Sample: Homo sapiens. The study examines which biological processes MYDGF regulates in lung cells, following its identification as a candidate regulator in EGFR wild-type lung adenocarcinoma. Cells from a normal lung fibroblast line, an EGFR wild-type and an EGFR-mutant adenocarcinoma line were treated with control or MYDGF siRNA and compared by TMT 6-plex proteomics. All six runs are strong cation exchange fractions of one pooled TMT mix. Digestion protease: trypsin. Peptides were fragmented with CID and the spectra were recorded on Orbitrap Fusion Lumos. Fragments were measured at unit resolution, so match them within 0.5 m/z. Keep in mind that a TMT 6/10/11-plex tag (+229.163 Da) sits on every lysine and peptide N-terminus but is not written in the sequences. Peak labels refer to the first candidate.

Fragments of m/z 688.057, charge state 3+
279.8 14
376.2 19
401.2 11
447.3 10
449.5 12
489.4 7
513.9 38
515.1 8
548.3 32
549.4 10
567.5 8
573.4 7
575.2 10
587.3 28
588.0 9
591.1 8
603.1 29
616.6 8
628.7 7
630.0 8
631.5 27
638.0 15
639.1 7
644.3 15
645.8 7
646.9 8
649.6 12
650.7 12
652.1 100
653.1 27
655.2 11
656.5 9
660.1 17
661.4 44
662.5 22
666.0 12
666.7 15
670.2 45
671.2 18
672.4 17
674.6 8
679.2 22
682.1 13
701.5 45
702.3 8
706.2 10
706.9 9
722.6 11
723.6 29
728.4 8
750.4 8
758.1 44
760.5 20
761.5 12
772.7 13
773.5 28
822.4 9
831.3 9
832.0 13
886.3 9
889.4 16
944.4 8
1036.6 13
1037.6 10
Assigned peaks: y3 +PER at 401.2, y4 +F at 548.3, y5 +I at 661.4, y6 +V at 760.5, y7 +E at 889.4, y8 +F at 1036.6, b3^2 +RGD at 279.8, b6^2 +LII at 449.5, b7^2 +E at 513.9, b8^2 +F at 587.3, b9^2 +E at 652.1, b10^2 +V at 701.5, b11^2 +I at 758.1, b12^2 +F at 832.0, prec-H2O^3 at 682.1, y4 iso1 at 549.4, y5 iso1 at 662.5, y6 iso1 at 761.5, y8 iso1 at 1037.6
Likeliest peptide: RGDLIIEFEVIFPER
Posterior probability: 0.99
Elemental formula: C93[13C]4H153N22[15N]O26 | Monoisotopic mass: 2061.1462 Da | Share of listed intensity explained: 45% | Backbone bonds with an ion: 8 of 14 | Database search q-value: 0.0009 | Source protein: DnaJ homolog subfamily B member 1 (DNAJB1, P25685) | Taxon: Homo sapiens